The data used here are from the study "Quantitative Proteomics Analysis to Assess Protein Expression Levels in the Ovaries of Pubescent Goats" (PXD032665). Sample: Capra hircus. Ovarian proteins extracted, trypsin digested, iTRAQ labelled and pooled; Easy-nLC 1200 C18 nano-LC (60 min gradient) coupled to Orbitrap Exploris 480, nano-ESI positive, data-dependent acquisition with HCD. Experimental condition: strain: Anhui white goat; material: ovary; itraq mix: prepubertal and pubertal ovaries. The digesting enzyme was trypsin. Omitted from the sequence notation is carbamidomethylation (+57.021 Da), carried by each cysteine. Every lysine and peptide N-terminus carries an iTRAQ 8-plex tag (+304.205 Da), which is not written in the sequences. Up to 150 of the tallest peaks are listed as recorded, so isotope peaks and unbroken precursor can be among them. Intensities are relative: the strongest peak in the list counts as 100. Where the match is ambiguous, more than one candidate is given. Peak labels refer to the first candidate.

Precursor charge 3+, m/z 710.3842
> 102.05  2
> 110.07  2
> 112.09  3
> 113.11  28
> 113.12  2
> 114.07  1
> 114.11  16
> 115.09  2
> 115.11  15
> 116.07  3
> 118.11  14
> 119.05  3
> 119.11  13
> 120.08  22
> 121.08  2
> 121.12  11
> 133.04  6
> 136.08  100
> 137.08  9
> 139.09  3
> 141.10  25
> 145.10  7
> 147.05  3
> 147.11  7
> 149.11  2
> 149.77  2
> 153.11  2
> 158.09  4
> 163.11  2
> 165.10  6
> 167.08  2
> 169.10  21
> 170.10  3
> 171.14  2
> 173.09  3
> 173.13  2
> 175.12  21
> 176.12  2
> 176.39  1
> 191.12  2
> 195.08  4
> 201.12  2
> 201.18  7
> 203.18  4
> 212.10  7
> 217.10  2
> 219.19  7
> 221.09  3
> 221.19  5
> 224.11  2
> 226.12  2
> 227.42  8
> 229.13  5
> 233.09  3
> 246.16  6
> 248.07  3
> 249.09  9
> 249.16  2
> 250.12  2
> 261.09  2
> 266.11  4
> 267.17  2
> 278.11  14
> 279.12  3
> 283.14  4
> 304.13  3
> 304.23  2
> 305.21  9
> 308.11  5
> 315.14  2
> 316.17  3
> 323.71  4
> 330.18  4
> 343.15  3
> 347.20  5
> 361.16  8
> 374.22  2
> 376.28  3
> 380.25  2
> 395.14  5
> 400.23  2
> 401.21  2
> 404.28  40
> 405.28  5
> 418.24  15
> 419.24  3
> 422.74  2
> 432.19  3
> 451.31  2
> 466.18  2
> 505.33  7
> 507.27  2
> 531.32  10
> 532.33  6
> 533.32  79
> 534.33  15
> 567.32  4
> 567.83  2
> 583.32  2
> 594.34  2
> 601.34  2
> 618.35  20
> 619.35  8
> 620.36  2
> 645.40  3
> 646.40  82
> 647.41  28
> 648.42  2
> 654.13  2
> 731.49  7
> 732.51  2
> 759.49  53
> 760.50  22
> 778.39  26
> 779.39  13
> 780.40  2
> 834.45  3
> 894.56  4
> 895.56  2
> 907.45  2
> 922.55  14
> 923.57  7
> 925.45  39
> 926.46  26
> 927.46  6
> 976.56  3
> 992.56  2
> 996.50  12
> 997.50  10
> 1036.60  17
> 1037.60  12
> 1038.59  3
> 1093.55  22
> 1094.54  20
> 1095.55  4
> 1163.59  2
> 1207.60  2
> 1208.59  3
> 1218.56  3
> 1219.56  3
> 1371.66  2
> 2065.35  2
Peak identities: y(1) 175.12, y(2) 246.16, y(3) 347.20, y(4) 418.24, y(5) 531.32, y(7) 778.39, y(8) 925.45, y(9) 996.50, y(10) 1093.55, y(11) 1207.60, b(1) 404.28, b(2) 533.32, b(3) 646.40, b(4) 759.49, b(5) 922.55, b(6) 1036.60, y(1)-NH3 158.09, y(2)-NH3 229.13, y(3)-NH3 330.18, y(3)-H2O++ 165.10, y(4)-H2O 400.23, y(4)-NH3 401.21, y(8)-H2O 907.45, a(1) 376.28, a(2) 505.33, a(4) 731.49, a(5) 894.56, int PA-CO 141.10, int PA 169.10, int AT 173.09, int SL-CO 173.13, int SL 201.12, int NP 212.10, int CS 248.07, int YN-CO 250.12, int YN 278.11, int NPA 283.14, int FC 308.11, int CSL-H2O 343.15, int CSL 361.16, int FCS 395.14, int CSLA 432.19, imm. E 102.05, imm. R-NH3 112.09, imm. C(cam) 133.04, imm. Y 136.08, intact tag 305.21, reporter 113.11, reporter 113.12, reporter 114.11, reporter 115.11, reporter 118.11, reporter 119.11, reporter 121.12, imm. Y M+1 137.08, int PA M+1 170.10, y(1) M+1 176.12, int YN M+1 279.12, b(1) M+1 405.28, y(4) M+1 419.24, y(5) M+1 532.33, b(2) M+1 534.33, b(3) M+1 647.41, b(3) M+2 648.42, b(4) M+1 760.50, y(7) M+1 779.39, y(7) M+2 780.40, a(5) M+1 895.56, y(8) M+1 926.46, y(8) M+2 927.46, y(9) M+1 997.50, b(6) M+1 1037.60, b(6) M+2 1038.59, y(10) M+1 1094.54, y(10) M+2 1095.55
Shortlist: {"VELLYNPAFCSLATAR": 0.99}
Modified residues: only the fixed ones
Elemental formula: C89[13C]7H153N24[15N]O27S
Calculated mass: 2128.1294 Da
Error: +0.7 ppm
Explained intensity: 81%
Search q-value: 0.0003
Neutral mass: 2128.131 Da
Residues whose order the peaks leave open: C10-S11